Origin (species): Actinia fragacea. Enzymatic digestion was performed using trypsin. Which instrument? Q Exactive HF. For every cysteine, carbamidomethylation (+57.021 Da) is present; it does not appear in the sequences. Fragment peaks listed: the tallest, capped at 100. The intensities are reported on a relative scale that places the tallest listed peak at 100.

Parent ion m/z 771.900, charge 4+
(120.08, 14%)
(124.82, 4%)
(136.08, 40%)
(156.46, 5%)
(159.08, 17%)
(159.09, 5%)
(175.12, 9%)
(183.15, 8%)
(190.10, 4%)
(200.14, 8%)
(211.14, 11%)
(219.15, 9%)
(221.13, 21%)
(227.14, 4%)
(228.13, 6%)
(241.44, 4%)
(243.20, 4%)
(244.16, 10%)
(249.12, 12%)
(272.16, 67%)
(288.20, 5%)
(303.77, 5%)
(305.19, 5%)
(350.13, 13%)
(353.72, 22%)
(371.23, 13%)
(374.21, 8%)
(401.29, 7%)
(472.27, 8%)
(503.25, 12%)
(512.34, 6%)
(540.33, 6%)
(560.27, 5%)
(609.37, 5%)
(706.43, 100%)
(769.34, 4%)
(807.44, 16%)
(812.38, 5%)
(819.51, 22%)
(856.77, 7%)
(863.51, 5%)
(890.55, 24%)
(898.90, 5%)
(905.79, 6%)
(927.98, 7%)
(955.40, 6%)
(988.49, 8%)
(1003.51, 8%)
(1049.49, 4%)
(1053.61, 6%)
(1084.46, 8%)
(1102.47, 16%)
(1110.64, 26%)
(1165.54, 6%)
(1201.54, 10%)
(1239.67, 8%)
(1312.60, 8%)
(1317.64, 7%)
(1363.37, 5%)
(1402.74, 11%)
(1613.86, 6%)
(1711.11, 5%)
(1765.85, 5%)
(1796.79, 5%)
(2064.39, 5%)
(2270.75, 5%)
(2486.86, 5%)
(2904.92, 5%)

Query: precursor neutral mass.
Evaluating 4 × (m/z − 1.00728) gives 3083.571 Da.

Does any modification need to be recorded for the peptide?
Nope.

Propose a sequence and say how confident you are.
TGIVFDSGDGVSHTVPIYEGYALPHAILR (very high, 99%)

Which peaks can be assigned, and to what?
{"imm F": 120.08, "imm Y": 136.08, "b2": 159.08, "y1": 175.12, "internal-PI-CO": 183.15, "internal-PI": 211.14, "a3": 244.16, "b3": 272.16, "y2": 288.20, "y5 2+": 305.19, "internal-FDS": 350.13, "y6 2+": 353.72, "b4": 371.23, "internal-PIY": 374.21, "y3": 401.29, "internal-PIYE": 503.25, "internal-PIYEG": 560.27, "y5": 609.37, "y6": 706.43, "y7": 819.51, "y8": 890.55, "y9": 1053.61, "y10": 1110.64, "y11": 1239.67, "y12": 1402.74}

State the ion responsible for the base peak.
m/z 706.43 = y6; the last 6 residues (PHAILR), charge 1+.

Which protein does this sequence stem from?
Actin, cytoplasmic-like (LOC116301916, A0A6P8IJM9, Actinia tenebrosa), residues 150 to 178.

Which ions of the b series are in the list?
b2, b3 and b4.